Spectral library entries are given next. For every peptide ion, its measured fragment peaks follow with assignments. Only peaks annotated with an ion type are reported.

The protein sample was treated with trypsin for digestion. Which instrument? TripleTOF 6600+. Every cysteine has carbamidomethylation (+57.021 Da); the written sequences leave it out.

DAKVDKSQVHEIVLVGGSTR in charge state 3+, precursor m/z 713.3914
297.153 = 2 [b3-H2O+]
414.235 = 7 [b4+]
420.227 = 2 [y4+]
460.214 = 3 [y5-NH3+]
477.236 = 11 [y5+]
576.312 = 7 [y6+]
619.310 = 6 [b11++]
689.399 = 6 [y7+]
773.425 = 3 [b14-NH3++]
781.934 = 5 [b14++]
788.465 = 8 [y8+]
831.475 = 4 [b15++]
901.555 = 6 [y9+]
912.497 = 5 [y17++]
971.528 = 2 [b9+]
1030.605 = 7 [y10+]
1350.700 = 7 [b12+]
1449.763 = 7 [b13+]
1609.913 = 5 [y15+]
1724.930 = 6 [y16+]
2138.152 = 100 [p+]
Certainty: confident, 99%

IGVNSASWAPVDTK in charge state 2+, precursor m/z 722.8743
384.227 = 18 [b4+]
454.232 = 18 [b5-NH3+]
462.257 = 24 [y4+]
524.282 = 12 [b6-H2O+]
559.311 = 100 [y5+]
630.353 = 34 [y6+]
816.434 = 59 [y7+]
869.409 = 16 [b9-NH3+]
886.430 = 18 [b9+]
903.459 = 94 [y8+]
974.513 = 47 [y9+]
1043.510 = 18 [y10-H2O+]
1061.516 = 76 [y10+]
1175.565 = 71 [y11+]
Certainty: confident, 99%